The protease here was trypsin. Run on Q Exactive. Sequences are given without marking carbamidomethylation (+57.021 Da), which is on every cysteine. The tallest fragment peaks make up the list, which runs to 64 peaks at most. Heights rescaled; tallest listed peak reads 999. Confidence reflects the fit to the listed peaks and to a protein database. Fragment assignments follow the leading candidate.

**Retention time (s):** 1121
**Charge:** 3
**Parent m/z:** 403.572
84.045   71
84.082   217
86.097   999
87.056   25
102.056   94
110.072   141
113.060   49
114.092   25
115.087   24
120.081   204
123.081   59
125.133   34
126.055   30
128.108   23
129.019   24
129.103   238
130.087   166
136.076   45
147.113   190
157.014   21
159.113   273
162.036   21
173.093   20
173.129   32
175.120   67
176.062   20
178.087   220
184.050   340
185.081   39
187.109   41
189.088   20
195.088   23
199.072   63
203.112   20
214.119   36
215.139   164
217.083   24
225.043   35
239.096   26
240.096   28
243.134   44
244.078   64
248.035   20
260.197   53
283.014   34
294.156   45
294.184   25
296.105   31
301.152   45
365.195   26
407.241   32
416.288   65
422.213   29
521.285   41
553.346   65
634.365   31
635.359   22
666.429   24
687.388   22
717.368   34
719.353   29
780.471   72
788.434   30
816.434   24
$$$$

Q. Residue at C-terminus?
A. K, lysine.

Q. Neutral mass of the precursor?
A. 1207.694 Da = 3 × (m/z − 1.00728).

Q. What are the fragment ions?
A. 84.05 (E-H2O immonium), 84.08 (K-NH3 immonium), 86.10 (L/I immonium), 87.06 (N immonium), 102.06 (E immonium), 110.07 (H immonium), 129.10 (y1-H2O), 130.09 (y1-NH3), 147.11 (y1), 215.14 (a2), 243.13 (b2), 260.20 (y2), 294.16 (internal-HGV), 301.15 (internal-SVN), 365.20 (internal-NLH), 407.24 (internal-LHGV), 416.29 (y4), 422.21 (internal-NLHG), 553.35 (y5), 666.43 (y6), 780.47 (y7)

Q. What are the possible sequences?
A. IESVNLHGVLK
Match probability: 99%

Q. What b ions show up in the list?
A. b2.

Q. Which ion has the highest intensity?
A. The annotation at m/z 86.097 is L/I immonium, which stands for the immonium ion of leucine or isoleucine.